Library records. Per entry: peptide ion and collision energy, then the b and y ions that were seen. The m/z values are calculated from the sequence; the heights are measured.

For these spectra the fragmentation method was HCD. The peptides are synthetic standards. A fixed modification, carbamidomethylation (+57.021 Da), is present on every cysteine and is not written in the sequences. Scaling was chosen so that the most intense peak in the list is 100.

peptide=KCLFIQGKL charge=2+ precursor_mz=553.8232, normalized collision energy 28
132.102	23	y1
260.197	23	y2
289.133	25	b2
317.218	42	y3
402.217	17	b3
445.277	27	y4
549.285	31	b4
558.361	21	y5
662.369	63	b5
705.429	44	y6
790.428	60	b6
818.513	60	y7
847.449	52	b7
978.544	100	y8

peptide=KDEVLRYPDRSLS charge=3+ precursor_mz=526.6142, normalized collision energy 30
244.129	2	b2
337.677	1	y6++
371.216	2	b6++
462.267	4	y4
497.259	2	y8++
553.801	6	y9++
558.788	1	b9++
603.336	9	y10++
667.857	29	y11++
674.347	3	y6
725.370	100	y12++
837.410	2	y7

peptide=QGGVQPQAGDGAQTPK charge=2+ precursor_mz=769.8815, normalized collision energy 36
147.113	5	y1
186.087	14	b2
243.109	27	b3
244.166	41	y2
342.177	30	b4
345.213	15	y3
470.236	8	b5
473.272	6	y4
535.267	11	y11++
544.309	4	y5
567.289	1	b6
601.330	29	y6
677.341	3	y14++
716.357	6	y7
773.379	26	y8
844.416	28	y9
972.474	8	y10
1069.527	100	y11
1197.586	3	y12

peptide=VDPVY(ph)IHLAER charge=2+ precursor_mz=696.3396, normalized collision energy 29
175.119	2	y1
215.103	2	b2
312.155	2	b3
375.199	3	y3
488.283	3	y4
491.231	3	y7++
540.766	3	y8++
589.292	100	y9++
625.342	6	y5
646.805	8	y10++
654.253	2	b5
738.426	5	y6
981.455	11	y7
1080.524	3	y8
1177.577	6	y9

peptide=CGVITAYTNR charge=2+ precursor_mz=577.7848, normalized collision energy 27
175.119	16	y1
218.059	30	b2
317.128	100	b3
390.210	7	y3
430.212	14	b4
531.260	2	b5
553.273	19	y4
624.310	33	y5
725.358	93	y6
765.360	2	b7
838.442	93	y7
937.510	13	y8
994.532	6	y9

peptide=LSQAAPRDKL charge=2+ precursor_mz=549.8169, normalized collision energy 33
132.102	2	y1
201.123	12	b2
260.197	3	y2
314.692	2	y5++
329.182	8	b3
350.211	1	y6++
385.730	3	y7++
400.219	11	b4
449.759	15	y8++
471.256	5	b5
484.270	6	b9++
493.275	54	y9++
531.325	3	y4
568.309	7	b6
628.378	82	y5
699.415	62	y6
770.452	100	y7
839.437	4	b8
898.510	33	y8
967.532	6	b9
985.543	29	y9

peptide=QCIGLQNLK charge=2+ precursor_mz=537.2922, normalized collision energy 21
147.113	12	y1
260.197	8	y2
289.096	23	b2
374.240	15	y3
393.248	23	y7++
402.181	8	b3
502.298	58	y4
615.382	15	y5
672.404	100	y6
785.488	46	y7

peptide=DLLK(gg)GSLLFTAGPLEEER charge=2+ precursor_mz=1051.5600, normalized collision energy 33
175.119	10	y1
229.118	30	b2
304.162	11	y2
342.202	11	b3
433.204	11	y3
562.247	6	y4
584.340	11	b4
641.362	5	b5
728.394	4	b6
772.384	20	y6
829.405	57	y7
841.478	6	b7
880.963	8	y15++
900.442	38	y8
937.505	4	y16++
954.562	7	b8
1001.490	66	y9
1101.630	2	b9
1148.558	87	y10
1261.642	63	y11
1273.715	1	b11
1374.726	24	y12
1461.758	28	y13
1518.780	100	y14
1760.918	7	y15

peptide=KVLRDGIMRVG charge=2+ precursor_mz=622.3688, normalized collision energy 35
175.108	14	y2
228.171	16	b2
331.209	9	y3
341.255	11	b3
391.748	2	b7++
452.245	9	y8++
462.249	9	y4
497.356	14	b4
508.787	11	y9++
535.319	100	b9++
558.321	11	y10++
584.853	14	b10++
612.383	50	b5
632.355	100	y6
747.382	39	y7
782.488	11	b7
913.529	14	b8